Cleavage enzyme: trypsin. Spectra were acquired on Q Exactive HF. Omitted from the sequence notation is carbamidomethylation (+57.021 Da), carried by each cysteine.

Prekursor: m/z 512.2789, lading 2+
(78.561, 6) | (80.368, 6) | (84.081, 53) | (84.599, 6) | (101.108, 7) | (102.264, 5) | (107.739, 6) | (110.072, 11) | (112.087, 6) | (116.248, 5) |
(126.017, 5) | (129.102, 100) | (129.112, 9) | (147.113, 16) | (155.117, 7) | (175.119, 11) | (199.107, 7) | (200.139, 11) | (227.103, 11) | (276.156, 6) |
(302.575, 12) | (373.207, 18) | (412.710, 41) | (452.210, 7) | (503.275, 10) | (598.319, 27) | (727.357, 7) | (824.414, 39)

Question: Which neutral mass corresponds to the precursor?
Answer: 1022.543 Da, the result of (m/z minus 1.00728) times 2.

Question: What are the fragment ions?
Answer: 147.113 [y1]; 276.156 [y2]; 373.207 [y3]; 598.319 [y6]; 727.357 [y7]; 824.414 [y8]; 412.710 [y8^2+]; 200.139 [b2]; 129.102 [y1-18]; 101.108 [a1]; 503.275 [p-18^2+]; 199.107 [internal PE-28]; 227.103 [internal PE]; 452.210 [internal PEGPA]; 84.081 [imm(K-17)]

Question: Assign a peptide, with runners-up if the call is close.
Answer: KAPEGPAPEK, 99%

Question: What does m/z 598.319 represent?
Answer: Identity of m/z 598.319: y6 - the last 6 residues (GPAPEK), charge 1+.

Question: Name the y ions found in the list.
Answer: y1, y2, y3, y6, y7 and y8.